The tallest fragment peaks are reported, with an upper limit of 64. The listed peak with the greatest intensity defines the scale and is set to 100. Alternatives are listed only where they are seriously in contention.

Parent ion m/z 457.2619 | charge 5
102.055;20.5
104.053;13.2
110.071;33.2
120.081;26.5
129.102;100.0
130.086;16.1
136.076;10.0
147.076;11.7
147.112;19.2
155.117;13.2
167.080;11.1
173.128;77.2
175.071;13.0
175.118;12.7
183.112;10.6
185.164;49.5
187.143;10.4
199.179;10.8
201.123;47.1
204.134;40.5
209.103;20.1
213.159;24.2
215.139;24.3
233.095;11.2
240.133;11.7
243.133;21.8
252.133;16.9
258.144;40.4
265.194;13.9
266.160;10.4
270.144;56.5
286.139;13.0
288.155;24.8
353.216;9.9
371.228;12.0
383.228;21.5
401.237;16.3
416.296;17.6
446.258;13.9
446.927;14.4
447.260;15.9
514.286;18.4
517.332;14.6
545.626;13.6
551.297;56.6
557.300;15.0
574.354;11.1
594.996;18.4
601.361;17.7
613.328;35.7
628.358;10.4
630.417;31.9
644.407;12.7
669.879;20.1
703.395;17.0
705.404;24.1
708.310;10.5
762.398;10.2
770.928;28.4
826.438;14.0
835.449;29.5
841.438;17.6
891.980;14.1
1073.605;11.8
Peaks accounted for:
147.112 y1 +K
204.134 y2 +G
446.258 y4 +LE
574.354 y5 +K
703.395 y6 +E
1073.605 y9 +EIK
601.361 y10^2 +K
669.879 y11^2 +H
446.927 y11^3
705.404 y12^2 +A
770.928 y13^2 +M
514.286 y13^3
835.449 y14^2 +Q(+0.98)
557.300 y14^3
891.980 y15^2 +I
594.996 y15^3
201.123 b2 +LS
288.155 b3 +S
401.237 b4 +L
129.102 y1-H2O
130.086 y1-NH3
762.398 y13-NH3^2
826.438 y14-H2O^2
183.112 b2-H2O
270.144 b3-H2O
383.228 b4-H2O
173.128 a2
147.076 internal SS-CO
175.071 internal SS
185.164 internal LV-CO
209.103 internal AH
213.159 internal LV
215.139 internal IQ(+0.98)-CO
240.133 internal KE-H2O
243.133 internal IQ(+0.98)
258.144 internal KE
266.160 internal HK
353.216 internal KEI-H2O
371.228 internal KEI
102.055 Imm-E
104.053 Imm-M
110.071 Imm-H
447.260 y11^3 13C
Candidate sequences:
1. LSSLVIQ(+0.98)MAHKEIKEKLEGK 0.99
Formula: C101H176N26O31S | Monoisotopic mass: 2281.2716 Da | Share of listed intensity explained: 74% | Bonds covered: 15 of 19 | Organism: Homo sapiens | Order not shown by the fragments: L1-S2, E12-K14, L17-E18

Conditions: Biological source: Homo sapiens. Experimental condition: material: ejaculated spermatozoa. enzyme=trypsin. For these spectra the fragmentation method was HCD.